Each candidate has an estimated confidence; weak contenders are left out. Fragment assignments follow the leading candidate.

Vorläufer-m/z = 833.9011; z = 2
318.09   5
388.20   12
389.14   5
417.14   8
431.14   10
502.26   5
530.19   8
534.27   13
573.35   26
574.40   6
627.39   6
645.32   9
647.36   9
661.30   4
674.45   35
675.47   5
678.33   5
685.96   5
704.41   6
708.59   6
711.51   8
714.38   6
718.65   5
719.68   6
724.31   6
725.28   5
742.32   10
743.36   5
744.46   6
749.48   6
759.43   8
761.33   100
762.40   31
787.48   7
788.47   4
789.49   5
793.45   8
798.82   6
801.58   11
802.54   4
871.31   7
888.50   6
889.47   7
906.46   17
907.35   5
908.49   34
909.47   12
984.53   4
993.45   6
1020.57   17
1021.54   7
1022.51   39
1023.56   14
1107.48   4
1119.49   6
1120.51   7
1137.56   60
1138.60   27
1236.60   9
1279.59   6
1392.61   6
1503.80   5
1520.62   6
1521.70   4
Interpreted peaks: y(3)+ (388.20) | y(5)+ (573.35) | y(6)+ (674.45) | y(7)+ (761.33) | y(8)+ (908.49) | y(9)+ (1022.51) | y(10)+ (1137.56) | y(11)+ (1236.60) | b(4)+ (431.14) | b(5)+ (530.19) | b(6)+ (645.32) | b(7)+ (759.43) | b(8)+ (906.46) | b(9)+ (993.45) | b(12)+ (1279.59) | b(13)+ (1392.61) | b(14)+ (1520.62) | y(7)-NH3+ (744.46) | y(10)-H2O+ (1119.49) | y(10)-NH3+ (1120.51) | b(6)-H2O+ (627.39) | b(7)-NH3+ (742.32) | b(8)-H2O+ (888.50) | b(8)-NH3+ (889.47) | b(14)-NH3+ (1503.80) | a(5)+ (502.26) | y(5)+ M+1 (574.40) | y(6)+ M+1 (675.47) | y(7)+ M+1 (762.40) | b(8)+ M+1 (907.35) | y(8)+ M+1 (909.47) | y(9)+ M+1 (1023.56) | y(10)+ M+1 (1138.60) | b(14)+ M+1 (1521.70)
Peptide matches:
#1 IDSDVDNFSTGQIQK [99%]
Error: +1.8 ppm
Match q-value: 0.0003
Protein match: ABC transporter ATP-binding protein (mhp649, Q5ZZQ8)
Precursor neutral mass: 1665.788 Da

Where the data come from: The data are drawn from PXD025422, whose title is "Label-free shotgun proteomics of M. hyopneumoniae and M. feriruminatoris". Organisms in this study: Mesomycoplasma hyopneumoniae 232 and Mycoplasma feriruminatoris. Sample conditions: strain: 232; material: cells; medium: Hayflick medium without glucose with 0.5% sodium pyruvate; time: 48 h growth. The protease used was trypsin. Instrument and fragmentation method: LTQ Orbitrap Velos, CID. Low-resolution MS/MS; allow 0.5 m/z on fragment masses.